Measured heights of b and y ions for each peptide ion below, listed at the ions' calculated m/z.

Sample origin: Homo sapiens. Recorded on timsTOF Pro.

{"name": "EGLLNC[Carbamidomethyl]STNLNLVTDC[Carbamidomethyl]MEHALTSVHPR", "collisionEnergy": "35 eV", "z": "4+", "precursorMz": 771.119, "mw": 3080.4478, "peak_list": [[272.17, 14, "y2+"], [413.24, 100, "b4+"], [595.33, 81, "y5+"], [687.31, 91, "b6+"], [696.38, 9, "y6+"], [719.34, 75, "y12++"], [827.38, 66, "y14++"], [875.39, 37, "b8+"], [876.91, 61, "y15++"], [880.50, 31, "y8+"], [933.45, 71, "y16++"], [989.44, 27, "b9+"], [990.47, 29, "y17++"], [1102.52, 67, "b10+"], [1329.65, 20, "b12+"]]}

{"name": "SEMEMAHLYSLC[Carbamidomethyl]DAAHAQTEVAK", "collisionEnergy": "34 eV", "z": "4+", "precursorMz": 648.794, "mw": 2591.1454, "peak_list": [[218.15, 57, "y2+"], [348.12, 38, "b3+"], [442.24, 48, "y8++"], [446.26, 49, "y4+"], [477.75, 51, "y9++"], [547.31, 65, "y5+"], [650.80, 100, "y12++"], [675.37, 33, "y6+"], [707.34, 37, "y13++"], [746.40, 49, "y7+"], [750.86, 51, "y14++"], [832.39, 68, "y15++"], [883.46, 24, "y8+"], [888.93, 34, "y16++"], [954.50, 12, "y9+"], [957.46, 33, "y17++"], [992.98, 38, "y18++"], [1025.54, 37, "y10+"], [1058.50, 58, "y19++"], [1092.45, 18, "b9+"], [1140.56, 29, "y11+"], [1223.53, 15, "b22++"], [1300.59, 30, "y12+"]]}

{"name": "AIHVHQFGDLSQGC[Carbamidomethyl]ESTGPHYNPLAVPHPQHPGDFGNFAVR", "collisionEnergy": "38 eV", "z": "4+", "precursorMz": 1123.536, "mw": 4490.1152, "peak_list": [[322.19, 62, "b3+"], [421.26, 68, "b4+"], [608.80, 83, "y11++"], [721.35, 85, "y13++"], [838.41, 82, "y15++"], [1005.49, 51, "b9+"], [1079.53, 52, "y10+"], [1085.55, 55, "y20++"], [1167.08, 100, "y21++"], [1312.65, 52, "y24++"]]}

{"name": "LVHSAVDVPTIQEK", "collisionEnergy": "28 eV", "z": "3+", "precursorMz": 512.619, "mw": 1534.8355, "peak_list": [[350.22, 90, "b3+"], [404.21, 100, "y3+"], [607.36, 71, "b6+"], [715.40, 90, "y6+"], [722.38, 78, "b7+"], [821.45, 67, "b8+"]]}

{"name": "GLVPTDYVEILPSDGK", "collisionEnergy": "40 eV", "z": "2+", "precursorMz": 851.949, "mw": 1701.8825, "peak_list": [[503.25, 100, "y5+"], [616.33, 74, "y6+"], [729.41, 91, "y7+"], [746.37, 79, "b7+"], [858.46, 63, "y8+"], [957.53, 89, "y9+"], [1087.57, 57, "b10+"], [1120.59, 54, "y10+"], [1200.65, 54, "b11+"], [1235.62, 45, "y11+"], [1336.66, 45, "y12+"], [1433.72, 79, "y13+"], [1532.78, 12, "y14+"]]}

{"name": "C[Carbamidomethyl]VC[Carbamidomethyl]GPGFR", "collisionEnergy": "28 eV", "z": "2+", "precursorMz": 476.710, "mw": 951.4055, "peak_list": [[260.11, 73, "b2+"], [420.14, 100, "b3+"], [476.26, 62, "y4+"], [533.28, 68, "y5+"], [693.31, 44, "y6+"], [792.38, 84, "y7+"]]}

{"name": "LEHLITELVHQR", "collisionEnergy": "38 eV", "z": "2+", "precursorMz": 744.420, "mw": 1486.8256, "peak_list": [[380.19, 74, "b3+"], [493.28, 100, "b4+"], [539.30, 50, "y4+"], [652.39, 58, "y5+"], [707.41, 63, "b6+"], [781.43, 65, "y6+"], [836.45, 50, "b7+"], [882.48, 73, "y7+"], [949.54, 22, "b8+"], [995.56, 98, "y8+"], [1108.65, 30, "y9+"]]}

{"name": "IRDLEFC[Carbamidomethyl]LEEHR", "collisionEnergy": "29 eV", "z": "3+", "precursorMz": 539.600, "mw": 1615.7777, "peak_list": [[312.18, 38, "y2+"], [314.18, 33, "b5++"], [385.22, 56, "b3+"], [422.19, 58, "y6++"], [441.22, 73, "y3+"], [498.30, 37, "b4+"], [570.26, 36, "y4+"], [627.35, 100, "b5+"], [674.30, 33, "y10++"], [683.35, 50, "y5+"], [752.35, 23, "y11++"], [774.41, 44, "b6+"], [843.38, 40, "y6+"], [934.45, 27, "b7+"], [990.45, 41, "y7+"], [1047.53, 11, "b8+"], [1503.70, 4, "y11+"]]}

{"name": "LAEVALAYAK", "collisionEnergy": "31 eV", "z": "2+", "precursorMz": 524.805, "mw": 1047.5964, "peak_list": [[218.15, 83, "y2+"], [314.17, 82, "b3+"], [381.21, 59, "y3+"], [413.24, 29, "b4+"], [452.25, 56, "y4+"], [484.28, 73, "b5+"], [565.33, 44, "y5+"], [597.36, 48, "b6+"], [636.37, 67, "y6+"], [735.44, 87, "y7+"], [864.48, 45, "y8+"], [935.52, 100, "y9+"]]}

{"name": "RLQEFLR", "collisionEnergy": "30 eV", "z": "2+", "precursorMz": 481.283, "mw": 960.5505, "peak_list": [[435.27, 62, "y3+"], [527.29, 100, "b4+"], [564.31, 47, "y4+"], [674.36, 85, "b5+"], [692.37, 55, "y5+"], [787.45, 72, "b6+"], [805.46, 37, "y6+"]]}

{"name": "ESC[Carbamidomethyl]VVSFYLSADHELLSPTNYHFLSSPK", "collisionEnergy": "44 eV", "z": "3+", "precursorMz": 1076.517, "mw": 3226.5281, "peak_list": [[377.11, 80, "b3+"], [575.25, 87, "b5+"], [645.83, 100, "y11++"], [745.89, 97, "y13++"], [992.99, 64, "y17++"], [1193.59, 7, "y10+"], [1210.10, 80, "y21++"], [1283.63, 84, "y22++"], [1327.15, 44, "y23++"], [1376.68, 81, "y24++"], [1377.68, 35, "y12+"], [1405.66, 57, "b24++"]]}

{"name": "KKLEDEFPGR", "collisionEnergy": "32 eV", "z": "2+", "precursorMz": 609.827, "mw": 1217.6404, "peak_list": [[370.28, 15, "b3+"], [476.26, 100, "y4+"], [499.32, 60, "b4+"], [605.30, 73, "y5+"], [614.35, 46, "b5+"], [720.33, 86, "y6+"], [849.37, 41, "y7+"], [962.46, 48, "y8+"], [1090.55, 29, "y9+"]]}

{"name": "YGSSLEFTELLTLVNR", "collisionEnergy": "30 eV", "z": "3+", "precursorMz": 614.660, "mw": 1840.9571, "peak_list": [[358.23, 20, "y6++"], [388.23, 27, "y3+"], [501.31, 27, "y4+"], [508.24, 32, "b5+"], [602.36, 100, "y5+"], [603.35, 44, "y10++"], [637.28, 26, "b6+"], [715.45, 41, "y6+"], [828.53, 48, "y7+"], [885.40, 7, "b8+"], [957.57, 19, "y8+"], [1014.44, 24, "b9+"], [1058.62, 15, "y9+"], [1127.53, 11, "b10+"]]}

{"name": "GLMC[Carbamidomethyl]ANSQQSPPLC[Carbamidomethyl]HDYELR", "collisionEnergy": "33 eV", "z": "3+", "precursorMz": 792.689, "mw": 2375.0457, "peak_list": [[462.18, 7, "b4+"], [650.31, 68, "y10++"], [693.83, 80, "y11++"], [734.30, 65, "b7+"], [757.86, 58, "y12++"], [832.39, 36, "y6+"], [922.42, 81, "y15++"], [957.94, 54, "y16++"], [990.41, 100, "b9+"], [1037.96, 60, "y17++"], [1202.56, 71, "y9+"]]}